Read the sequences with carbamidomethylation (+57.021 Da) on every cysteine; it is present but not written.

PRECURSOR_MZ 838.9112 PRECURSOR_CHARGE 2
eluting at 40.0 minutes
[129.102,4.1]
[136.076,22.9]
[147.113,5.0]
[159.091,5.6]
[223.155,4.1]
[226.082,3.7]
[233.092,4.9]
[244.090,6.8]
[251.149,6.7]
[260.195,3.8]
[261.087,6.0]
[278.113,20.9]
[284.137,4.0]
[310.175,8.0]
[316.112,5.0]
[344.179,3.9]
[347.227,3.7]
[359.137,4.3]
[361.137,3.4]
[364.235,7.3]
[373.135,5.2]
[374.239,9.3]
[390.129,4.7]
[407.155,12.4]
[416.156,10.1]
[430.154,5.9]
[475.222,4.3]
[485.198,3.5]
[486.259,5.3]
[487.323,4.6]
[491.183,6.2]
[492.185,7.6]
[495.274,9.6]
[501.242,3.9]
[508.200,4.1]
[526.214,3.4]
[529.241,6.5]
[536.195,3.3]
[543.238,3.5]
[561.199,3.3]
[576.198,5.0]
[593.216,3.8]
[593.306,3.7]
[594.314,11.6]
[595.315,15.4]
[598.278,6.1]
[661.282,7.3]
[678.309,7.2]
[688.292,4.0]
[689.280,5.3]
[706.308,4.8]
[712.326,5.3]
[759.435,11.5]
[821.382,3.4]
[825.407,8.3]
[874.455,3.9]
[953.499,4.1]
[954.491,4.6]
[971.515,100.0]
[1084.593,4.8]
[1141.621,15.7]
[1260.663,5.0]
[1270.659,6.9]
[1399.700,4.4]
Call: YNEEGLPDGSQINIK
Probability correct: 0.99
Modifications: none | Chemical formula: C72H113N19O27 | Mass error: +1.5 ppm | Share of listed intensity explained: 65% | Bonds covered: 11 of 14 | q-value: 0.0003 | From protein: Glutamate synthase [NADH] (PSYICH_LOCUS5645, A0A9P0GCQ0)
Peak identities:
[129.102,4.1] [y1-H2O]
[136.076,22.9] [imm. Y]
[147.113,5.0] [y1]
[159.091,5.6] [unassigned]
[223.155,4.1] [unassigned]
[226.082,3.7] [NE-H2O internal]
[233.092,4.9] [unassigned]
[244.090,6.8] [NE internal]
[251.149,6.7] [unassigned]
[260.195,3.8] [y2]
[261.087,6.0] [b2-NH3]
[278.113,20.9] [b2]
[284.137,4.0] [unassigned]
[310.175,8.0] [unassigned]
[316.112,5.0] [EEG internal]
[344.179,3.9] [unassigned]
[347.227,3.7] [unassigned]
[359.137,4.3] [unassigned]
[361.137,3.4] [unassigned]
[364.235,7.3] [unassigned]
[373.135,5.2] [NEE internal]
[374.239,9.3] [y3]
[390.129,4.7] [b3-NH3]
[407.155,12.4] [b3]
[416.156,10.1] [unassigned]
[430.154,5.9] [NEEG internal]
[475.222,4.3] [unassigned]
[485.198,3.5] [PDGSQ internal]
[486.259,5.3] [y9 2+]
[487.323,4.6] [y4]
[491.183,6.2] [unassigned]
[492.185,7.6] [unassigned]
[495.274,9.6] [unassigned]
[501.242,3.9] [unassigned]
[508.200,4.1] [a4]
[526.214,3.4] [unassigned]
[529.241,6.5] [unassigned]
[536.195,3.3] [b4]
[543.238,3.5] [unassigned]
[561.199,3.3] [unassigned]
[576.198,5.0] [b5-NH3]
[593.216,3.8] [b5]
[593.306,3.7] [unassigned]
[594.314,11.6] [unassigned]
[595.315,15.4] [unassigned]
[598.278,6.1] [PDGSQI internal]
[661.282,7.3] [unassigned]
[678.309,7.2] [a6]
[688.292,4.0] [b6-H2O]
[689.280,5.3] [b6-NH3]
[706.308,4.8] [b6]
[712.326,5.3] [unassigned]
[759.435,11.5] [y7]
[821.382,3.4] [unassigned]
[825.407,8.3] [unassigned]
[874.455,3.9] [y8]
[953.499,4.1] [y9-H2O]
[954.491,4.6] [y9-NH3]
[971.515,100.0] [y9]
[1084.593,4.8] [y10]
[1141.621,15.7] [y11]
[1260.663,5.0] [unassigned]
[1270.659,6.9] [y12]
[1399.700,4.4] [y13]

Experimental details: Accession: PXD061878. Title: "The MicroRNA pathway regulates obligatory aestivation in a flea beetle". Organism(s): Psylliodes chrysocephalus. Experimental condition: material: whole body, adult females (pool of 4). The digest was prepared with trypsin. Precursors were fragmented using HCD; instrument: Q Exactive.